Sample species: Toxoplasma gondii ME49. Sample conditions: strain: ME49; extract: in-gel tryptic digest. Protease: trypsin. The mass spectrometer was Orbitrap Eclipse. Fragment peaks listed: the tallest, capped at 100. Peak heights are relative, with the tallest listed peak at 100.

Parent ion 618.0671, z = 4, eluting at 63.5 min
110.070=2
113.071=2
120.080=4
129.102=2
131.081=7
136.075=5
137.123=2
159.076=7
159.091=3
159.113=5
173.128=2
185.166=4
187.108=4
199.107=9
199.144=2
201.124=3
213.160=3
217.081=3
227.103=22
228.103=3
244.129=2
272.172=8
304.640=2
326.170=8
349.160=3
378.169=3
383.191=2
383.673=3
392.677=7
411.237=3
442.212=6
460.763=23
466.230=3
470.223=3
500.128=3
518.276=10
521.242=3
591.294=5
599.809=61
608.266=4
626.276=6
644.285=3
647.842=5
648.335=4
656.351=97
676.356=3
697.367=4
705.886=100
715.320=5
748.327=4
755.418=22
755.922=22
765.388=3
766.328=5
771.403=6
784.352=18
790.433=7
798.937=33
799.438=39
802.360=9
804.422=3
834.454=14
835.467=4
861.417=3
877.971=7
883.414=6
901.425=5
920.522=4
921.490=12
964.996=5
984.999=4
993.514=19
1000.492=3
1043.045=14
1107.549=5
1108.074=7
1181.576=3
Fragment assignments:
110.070	immonium H
131.081	a2
136.075	immonium Y
159.076	b2
159.113	int. SV-CO
185.166	int. VL-CO
187.108	int. SV
199.107	int. TP
199.144	int. VV
213.160	int. VL
227.103	int. PE
244.129	int. VGS
272.172	y2
326.170	int. PEV
378.169	int. YDV
383.191	int. PEVG
460.763	y7²⁺
466.230	b5-H2O
470.223	int. PEVGS
518.276	y8²⁺
591.294	y9-NH3²⁺
599.809	y9²⁺
647.842	y10-NH3²⁺
656.351	y10²⁺
676.356	y5-NH3
697.367	y11-NH3²⁺
705.886	y11²⁺
715.320	b8
755.418	y12²⁺
755.922	y12²⁺ isotope
784.352	b9-H2O
798.937	y13²⁺
799.438	y13²⁺ isotope
802.360	b9
804.422	y6-NH3
834.454	y14²⁺
877.971	y15²⁺
920.522	y7
921.490	y16²⁺
964.996	y17²⁺
984.999	y18-NH3²⁺
993.514	y18²⁺
1043.045	y19²⁺
1181.576	y9-NH3
Likeliest peptide: GTPEVGSSSASVVLYDVQHQRPR
Estimated confidence: 99%
Elemental formula: C105H169N33O36
Monoisotopic mass: 2468.2408 Da
Precursor mass error: -0.6 ppm
Bonds covered: 15 of 22
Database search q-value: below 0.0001
From protein: Small-subunit processome Utp12 domain-containing protein (TGME49_203370, S8F2W4)
Precursor neutral mass: 2468.239 Da
Residues whose order the peaks leave open: G1-T2, P3-E4, V17-R21, P22-R23